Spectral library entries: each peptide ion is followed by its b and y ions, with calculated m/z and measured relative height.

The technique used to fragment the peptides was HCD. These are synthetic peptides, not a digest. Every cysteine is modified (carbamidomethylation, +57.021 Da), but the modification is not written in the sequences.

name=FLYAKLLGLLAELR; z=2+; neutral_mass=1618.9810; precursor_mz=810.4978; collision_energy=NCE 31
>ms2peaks
	175.119 / 40% y1
	261.160 / 59% b2
	424.223 / 47% b3
	495.260 / 22% b4
	563.371 / 30% y10++
	601.367 / 23% y5
	736.439 / 62% b6
	771.472 / 75% y7
	884.556 / 73% y8
	997.640 / 100% y9
	1196.772 / 34% y11
END

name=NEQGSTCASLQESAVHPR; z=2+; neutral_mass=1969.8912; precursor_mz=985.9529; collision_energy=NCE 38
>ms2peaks
	175.119 / 43% y1
	244.093 / 36% b2
	272.172 / 100% y2
	372.151 / 13% b3
	409.231 / 52% y3
	508.299 / 17% y4
	666.368 / 42% y6
	795.411 / 35% y7
	923.469 / 44% y8
	1036.553 / 43% y9
	1123.585 / 54% y10
	1194.623 / 49% y11
	1354.653 / 16% y12
END

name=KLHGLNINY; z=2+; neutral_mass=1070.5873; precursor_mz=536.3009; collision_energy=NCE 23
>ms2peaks
	182.081 / 18% y1
	242.186 / 8% b2
	296.124 / 36% y2
	379.245 / 20% b3
	388.742 / 15% b7++
	409.208 / 3% y3
	436.267 / 2% b4
	445.764 / 100% b8++
	523.251 / 5% y4
	549.351 / 11% b5
	663.394 / 11% b6
	693.357 / 7% y6
	776.478 / 49% b7
	830.416 / 11% y7
	890.521 / 23% b8
	943.500 / 2% y8
END

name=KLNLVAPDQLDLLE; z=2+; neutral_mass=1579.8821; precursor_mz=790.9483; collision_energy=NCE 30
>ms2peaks
	148.060 / 18% y1
	242.186 / 2% b2
	261.145 / 73% y2
	356.229 / 4% b3
	374.229 / 6% y3
	469.313 / 16% b4
	489.255 / 2% y4
	490.282 / 12% b9++
	546.824 / 11% b10++
	568.382 / 97% b5
	602.340 / 2% y5
	604.338 / 48% b11++
	639.419 / 100% b6
	660.880 / 22% b12++
	717.422 / 6% b13++
	730.398 / 2% y6
	736.472 / 2% b7
	851.499 / 12% b8
	942.478 / 21% y8
	979.557 / 23% b9
	1013.515 / 19% y9
	1092.641 / 13% b10
	1207.668 / 63% b11
	1320.752 / 37% b12
	1433.836 / 1% b13
END

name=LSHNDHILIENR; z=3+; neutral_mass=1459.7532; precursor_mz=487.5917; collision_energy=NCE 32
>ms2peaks
	175.119 / 7% y1
	201.123 / 6% b2
	266.148 / 1% y4++
	289.162 / 25% y2
	322.690 / 1% y5++
	338.182 / 2% b3
	352.659 / 31% b6++
	379.232 / 1% y6++
	409.201 / 13% b7++
	418.204 / 21% y3
	447.761 / 5% y7++
	452.225 / 2% b4
	465.743 / 5% b8++
	505.275 / 1% y8++
	522.285 / 1% b9++
	531.289 / 58% y4
	562.296 / 11% y9++
	567.252 / 7% b5
	630.826 / 18% y10++
	644.373 / 100% y5
	674.342 / 23% y11++
	704.311 / 38% b6
	757.457 / 20% y6
	817.395 / 5% b7
	894.516 / 7% y7
	930.479 / 2% b8
	1009.543 / 5% y8
	1123.585 / 7% y9
END

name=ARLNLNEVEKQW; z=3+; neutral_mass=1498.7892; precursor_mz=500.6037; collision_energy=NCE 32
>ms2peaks
	205.097 / 27% y1
	228.140 / 11% b4++
	284.682 / 4% b5++
	333.156 / 20% y2
	341.230 / 6% b3
	341.703 / 4% b6++
	345.184 / 4% y5++
	406.225 / 19% b7++
	455.272 / 100% b4
	461.251 / 25% y3
	568.357 / 61% b5
	584.328 / 5% b10++
	590.293 / 57% y4
	648.357 / 11% b11++
	682.399 / 55% b6
	689.362 / 18% y5
	811.442 / 60% b7
	818.404 / 12% y6
	910.510 / 3% b8
	1039.553 / 5% b9
END